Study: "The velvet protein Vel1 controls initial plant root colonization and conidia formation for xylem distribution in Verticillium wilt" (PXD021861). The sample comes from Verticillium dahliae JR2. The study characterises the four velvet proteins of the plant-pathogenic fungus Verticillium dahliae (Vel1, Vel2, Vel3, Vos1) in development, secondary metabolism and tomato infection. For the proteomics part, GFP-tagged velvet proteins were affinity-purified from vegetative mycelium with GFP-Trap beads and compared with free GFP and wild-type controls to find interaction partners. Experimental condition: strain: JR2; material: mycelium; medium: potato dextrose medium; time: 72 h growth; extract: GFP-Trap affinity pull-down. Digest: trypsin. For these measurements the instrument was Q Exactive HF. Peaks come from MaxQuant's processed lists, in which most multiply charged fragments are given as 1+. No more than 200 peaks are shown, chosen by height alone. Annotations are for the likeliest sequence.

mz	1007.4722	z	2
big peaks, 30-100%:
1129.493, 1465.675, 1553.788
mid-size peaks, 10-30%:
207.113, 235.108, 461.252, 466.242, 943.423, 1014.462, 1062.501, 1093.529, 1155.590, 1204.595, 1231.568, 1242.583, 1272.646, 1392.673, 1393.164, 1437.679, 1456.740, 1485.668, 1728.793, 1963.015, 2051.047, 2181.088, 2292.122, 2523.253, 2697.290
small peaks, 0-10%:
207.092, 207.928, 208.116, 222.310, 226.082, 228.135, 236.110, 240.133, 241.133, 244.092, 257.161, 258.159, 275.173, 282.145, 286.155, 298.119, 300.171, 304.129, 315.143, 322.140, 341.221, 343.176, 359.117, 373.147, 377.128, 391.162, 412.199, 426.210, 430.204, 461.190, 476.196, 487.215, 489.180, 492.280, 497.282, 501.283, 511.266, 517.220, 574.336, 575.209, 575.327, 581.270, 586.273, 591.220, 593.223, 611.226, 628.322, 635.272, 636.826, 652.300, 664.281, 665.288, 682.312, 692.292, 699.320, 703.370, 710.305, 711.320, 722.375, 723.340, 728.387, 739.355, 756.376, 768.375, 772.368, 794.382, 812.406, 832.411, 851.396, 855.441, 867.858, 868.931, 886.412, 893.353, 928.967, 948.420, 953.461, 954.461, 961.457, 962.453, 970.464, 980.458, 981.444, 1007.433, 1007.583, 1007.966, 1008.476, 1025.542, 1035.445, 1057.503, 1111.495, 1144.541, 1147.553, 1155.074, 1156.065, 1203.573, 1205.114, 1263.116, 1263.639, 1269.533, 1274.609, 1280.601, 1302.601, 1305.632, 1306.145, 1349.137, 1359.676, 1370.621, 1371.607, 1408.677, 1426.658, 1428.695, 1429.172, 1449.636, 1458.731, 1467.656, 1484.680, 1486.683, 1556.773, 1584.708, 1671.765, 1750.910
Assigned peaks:
- 244.092: int. N[Deamidated]AG
- 258.159: a2
- 286.155: b2
- 343.176: b3
- 412.199: b4-H2O
- 430.204: b4
- 466.242: y4
- 511.266: b5-H2O
- 581.270: y5
- 635.272: y6-NH3
- 652.300: y6
- 723.340: y7
- 772.368: b7
- 886.412: y8
- 943.423: y9
- 1014.462: y10
- 1111.495: b11-NH3
- 1129.493: y11
- 1242.583: y12
- 1371.607: y13
- 1467.656: y14-H2O
- 1485.668: y14
- 1486.683: y14 isotope
- 1584.708: y15
- 1671.765: y16
- 1728.793: y17
Call: WVGSVNELN[Deamidated]AGYAADGYAR - confident
Mods: deamidation on N9; Chemical formula: C89H128N24O30; Calculated mass: 2012.9228 Da; Explained intensity: 26%; Bonds covered: 14 of 18; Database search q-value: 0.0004; Protein: Pyruvate decarboxylase (BJF96_g10023, A0A2J8D0J1); Position in protein: 53-71; Protein's organism: Verticillium dahliae; Precursor neutral mass: 2012.930 Da; Order not fixed by the main ion series: W1-V2, G16-R19